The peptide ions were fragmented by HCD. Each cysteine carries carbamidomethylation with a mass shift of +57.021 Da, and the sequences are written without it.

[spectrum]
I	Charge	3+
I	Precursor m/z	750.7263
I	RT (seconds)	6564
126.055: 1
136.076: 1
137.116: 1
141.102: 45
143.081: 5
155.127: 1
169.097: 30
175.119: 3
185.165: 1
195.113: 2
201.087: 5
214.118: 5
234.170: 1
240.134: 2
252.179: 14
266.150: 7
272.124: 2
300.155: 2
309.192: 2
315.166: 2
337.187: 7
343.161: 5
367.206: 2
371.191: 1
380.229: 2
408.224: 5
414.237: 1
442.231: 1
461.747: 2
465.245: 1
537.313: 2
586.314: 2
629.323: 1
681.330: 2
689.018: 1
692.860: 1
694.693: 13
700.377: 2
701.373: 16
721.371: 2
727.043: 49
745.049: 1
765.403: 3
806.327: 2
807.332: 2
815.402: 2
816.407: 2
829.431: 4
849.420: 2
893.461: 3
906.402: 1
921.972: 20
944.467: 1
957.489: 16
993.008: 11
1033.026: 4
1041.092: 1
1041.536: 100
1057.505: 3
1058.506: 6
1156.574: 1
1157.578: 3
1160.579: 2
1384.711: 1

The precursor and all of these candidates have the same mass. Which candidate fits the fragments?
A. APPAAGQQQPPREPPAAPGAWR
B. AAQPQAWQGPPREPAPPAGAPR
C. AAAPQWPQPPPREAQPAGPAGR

APPAAGQQQPPREPPAAPGAWR, labeled A.

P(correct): 99%
Fragment assignments:
- a2, 141.102
- int. AA, 143.081
- b2, 169.097
- y1, 175.119
- int. PP, 195.113
- int. PAA, 240.134
- b3, 266.150
- a4, 309.192
- b4, 337.187
- a5, 380.229
- b5, 408.224
- y9++, 461.747
- b6, 465.245
- y5, 586.314
- y13-NH3++, 692.860
- y20+++, 694.693
- y13++, 701.373
- y21+++, 727.043
- precursor-NH3+++, 745.049
- y14++, 765.403
- y15++, 829.431
- b9, 849.420
- y16++, 893.461
- y17++, 921.972
- y18++, 957.489
- y19++, 993.008
- y20-NH3++, 1033.026
- y20++, 1041.536
- y13-NH3, 1384.711